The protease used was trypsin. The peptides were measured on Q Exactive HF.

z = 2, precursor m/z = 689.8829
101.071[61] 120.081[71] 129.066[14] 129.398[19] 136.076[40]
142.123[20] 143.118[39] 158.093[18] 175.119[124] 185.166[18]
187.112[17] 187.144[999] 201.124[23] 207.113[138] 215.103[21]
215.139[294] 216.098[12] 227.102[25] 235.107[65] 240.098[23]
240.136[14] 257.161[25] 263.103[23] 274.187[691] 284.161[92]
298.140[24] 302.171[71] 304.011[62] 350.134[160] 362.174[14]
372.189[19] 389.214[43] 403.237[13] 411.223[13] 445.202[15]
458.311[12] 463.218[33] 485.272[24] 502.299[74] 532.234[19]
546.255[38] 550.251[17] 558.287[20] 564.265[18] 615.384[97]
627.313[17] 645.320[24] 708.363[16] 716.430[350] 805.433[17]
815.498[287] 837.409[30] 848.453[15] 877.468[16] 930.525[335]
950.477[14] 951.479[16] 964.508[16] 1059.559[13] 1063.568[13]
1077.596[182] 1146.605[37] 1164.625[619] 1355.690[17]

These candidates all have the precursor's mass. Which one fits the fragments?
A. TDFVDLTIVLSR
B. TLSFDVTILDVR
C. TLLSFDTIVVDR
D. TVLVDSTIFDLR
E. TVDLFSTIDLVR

TLSFDVTILDVR, choice B.

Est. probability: 99%
Explained peaks: 175.119 is y_1+ | 274.187 is y_2+ | 389.214 is y_3+ | 502.299 is y_4+ | 615.384 is y_5+ | 716.430 is y_6+ | 815.498 is y_7+ | 930.525 is y_8+ | 1077.596 is y_9+ | 1164.625 is y_10+ | 215.139 is b_2+ | 302.171 is b_3+ | 564.265 is b_5+ | 877.468 is b_8+ | 158.093 is y_1-NH3+ | 257.161 is y_2-NH3+ | 372.189 is y_3-NH3+ | 485.272 is y_4-NH3+ | 1146.605 is y_10-H2O+ | 284.161 is b_3-H2O+ | 546.255 is b_5-H2O+ | 645.320 is b_6-H2O+ | 187.144 is a_2+ | 201.124 is internal-LS | 207.113 is internal-SF-CO | 215.103 is internal-DV | 235.107 is internal-SF | 263.103 is internal-FD | 350.134 is internal-SFD | 463.218 is internal-LSFD | 120.081 is F immonium